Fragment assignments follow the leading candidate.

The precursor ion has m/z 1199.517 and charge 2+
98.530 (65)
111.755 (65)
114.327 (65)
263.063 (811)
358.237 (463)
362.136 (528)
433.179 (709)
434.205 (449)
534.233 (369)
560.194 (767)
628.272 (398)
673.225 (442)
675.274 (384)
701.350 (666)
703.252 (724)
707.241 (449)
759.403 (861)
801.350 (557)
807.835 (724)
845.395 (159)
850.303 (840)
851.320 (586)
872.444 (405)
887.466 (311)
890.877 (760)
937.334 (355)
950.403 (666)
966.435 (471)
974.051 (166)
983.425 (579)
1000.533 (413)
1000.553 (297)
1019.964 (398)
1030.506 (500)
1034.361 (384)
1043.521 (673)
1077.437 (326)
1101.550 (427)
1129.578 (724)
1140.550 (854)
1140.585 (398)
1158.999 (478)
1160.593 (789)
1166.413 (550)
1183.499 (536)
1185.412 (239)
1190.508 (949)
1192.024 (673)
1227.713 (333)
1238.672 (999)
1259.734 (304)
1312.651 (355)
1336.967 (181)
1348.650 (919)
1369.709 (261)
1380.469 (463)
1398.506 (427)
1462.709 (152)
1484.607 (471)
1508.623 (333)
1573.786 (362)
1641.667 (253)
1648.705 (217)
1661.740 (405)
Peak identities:
759.403  y(6)+
887.466  y(7)+
1000.533  y(8)+
1129.578  y(9)+
983.425  y(16)++
362.136  b(3)+
433.179  b(4)+
850.303  b(7)+
937.334  b(8)+
1398.506  b(12)+
703.252  b(6)-H2O+
1034.361  b(9)-NH3+
1380.469  b(12)-H2O+
1190.508  prec-H2O++
Best candidate: DM(ox)VAQC(cam)ESNMSELQQLQNEK (prob. 90%)
Elemental formula: C94H156N28O39S3; Calculated monoisotopic mass: 2397.0247 Da; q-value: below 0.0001; Taxon: Mus musculus; Observed mass: 2397.019 Da; Order not fixed by the main ion series: D1-V3, Q5-E7, N9-S11, Q15-K20

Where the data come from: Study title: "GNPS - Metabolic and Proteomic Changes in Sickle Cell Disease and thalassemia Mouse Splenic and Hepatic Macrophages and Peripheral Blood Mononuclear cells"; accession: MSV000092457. Organism(s): Mus musculus. Experimental condition: material: spleen macrophages; health: beta-thalassemia; genotype: Hbbth3/+ (heterozygous beta1/beta2 globin deletion). Digestion: trypsin. Instrument | timsTOF Pro 2.